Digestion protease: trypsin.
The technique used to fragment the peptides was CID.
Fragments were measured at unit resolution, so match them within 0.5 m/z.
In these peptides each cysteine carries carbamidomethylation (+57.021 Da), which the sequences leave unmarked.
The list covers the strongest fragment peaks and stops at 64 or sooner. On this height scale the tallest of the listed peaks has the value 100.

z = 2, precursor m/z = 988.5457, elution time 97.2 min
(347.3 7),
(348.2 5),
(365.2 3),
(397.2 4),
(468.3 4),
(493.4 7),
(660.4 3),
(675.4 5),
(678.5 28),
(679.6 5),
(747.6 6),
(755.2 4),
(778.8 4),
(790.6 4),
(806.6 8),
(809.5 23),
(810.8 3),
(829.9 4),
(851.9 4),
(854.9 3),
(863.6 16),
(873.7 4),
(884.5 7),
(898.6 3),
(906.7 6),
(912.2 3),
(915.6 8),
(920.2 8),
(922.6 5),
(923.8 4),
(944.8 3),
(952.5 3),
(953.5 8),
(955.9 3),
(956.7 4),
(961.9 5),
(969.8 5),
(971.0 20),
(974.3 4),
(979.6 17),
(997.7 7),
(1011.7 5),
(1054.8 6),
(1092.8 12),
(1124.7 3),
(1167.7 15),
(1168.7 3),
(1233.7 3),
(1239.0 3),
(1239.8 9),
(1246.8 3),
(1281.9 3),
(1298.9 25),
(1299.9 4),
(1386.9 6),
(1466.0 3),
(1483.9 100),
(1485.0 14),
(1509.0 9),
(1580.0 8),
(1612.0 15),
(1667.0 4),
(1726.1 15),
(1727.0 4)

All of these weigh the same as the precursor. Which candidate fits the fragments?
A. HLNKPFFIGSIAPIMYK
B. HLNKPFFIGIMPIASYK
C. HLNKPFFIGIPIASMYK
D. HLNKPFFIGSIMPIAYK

Option B. Matched b and y ions by option: 18 for A, 28 for B, 20 for C and 18 for D.

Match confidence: 99%
What each peak is: y3 at 397.2 | y4 at 468.3 | y6 at 678.5 | y7 at 809.5 | y8 at 922.6 | y10 at 1092.8 | y11 at 1239.8 | y12 at 1386.9 | y13 at 1483.9 | y14 at 1612.0 | y14++ at 806.6 | y15 at 1726.1 | y15++ at 863.6 | y16++ at 920.2 | b3 at 365.2 | b4 at 493.4 | b7 at 884.5 | b8 at 997.7 | b9 at 1054.8 | b10 at 1167.7 | b11 at 1298.9 | b13 at 1509.0 | b14 at 1580.0 | b15 at 1667.0 | y6-H2O at 660.4 | y13-H2O at 1466.0 | b3-H2O at 347.3 | b11-NH3 at 1281.9 | y6 M+1 at 679.6 | y8 M+1 at 923.8 | b10 M+1 at 1168.7 | b11 M+1 at 1299.9 | y13 M+1 at 1485.0 | y15 M+1 at 1727.0